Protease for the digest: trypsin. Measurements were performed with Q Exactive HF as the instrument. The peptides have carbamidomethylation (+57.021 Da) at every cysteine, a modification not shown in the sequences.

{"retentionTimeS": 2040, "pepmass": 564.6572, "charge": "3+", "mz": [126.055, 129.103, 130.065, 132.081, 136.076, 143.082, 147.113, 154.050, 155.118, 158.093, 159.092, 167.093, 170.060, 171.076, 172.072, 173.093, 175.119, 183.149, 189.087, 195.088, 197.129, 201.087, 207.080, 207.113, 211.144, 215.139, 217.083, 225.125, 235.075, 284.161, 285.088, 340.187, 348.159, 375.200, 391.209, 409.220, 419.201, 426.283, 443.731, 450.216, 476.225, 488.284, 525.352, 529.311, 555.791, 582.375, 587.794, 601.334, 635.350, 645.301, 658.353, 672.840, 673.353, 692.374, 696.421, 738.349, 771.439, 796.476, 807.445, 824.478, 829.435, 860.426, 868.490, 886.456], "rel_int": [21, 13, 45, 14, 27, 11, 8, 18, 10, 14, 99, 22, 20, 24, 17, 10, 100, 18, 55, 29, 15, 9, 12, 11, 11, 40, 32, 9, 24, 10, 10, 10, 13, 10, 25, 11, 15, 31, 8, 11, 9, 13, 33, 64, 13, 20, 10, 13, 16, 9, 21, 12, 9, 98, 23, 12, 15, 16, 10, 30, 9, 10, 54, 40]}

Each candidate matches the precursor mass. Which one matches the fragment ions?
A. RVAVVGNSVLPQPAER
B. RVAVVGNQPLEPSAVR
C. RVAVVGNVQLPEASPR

Choose B, RVAVVGNQPLEPSAVR.

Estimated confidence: almost certain, 99%
Peak annotations: 158.09 y1-17; 175.12 y1; 340.19 internal PLE; 426.28 b4; 525.35 b5; 529.31 y5; 582.38 b6; 658.35 y6; 696.42 b7; 771.44 y7; 796.48 a8; 807.45 b8-17; 824.48 b8; 868.49 y8
Likely co-fragmented peptide: EIGHGFLAER (2+, m/z 564.79): 375.20 y3; 488.28 y4; 635.35 y5; 692.37 y6; 829.44 y7; 886.46 y8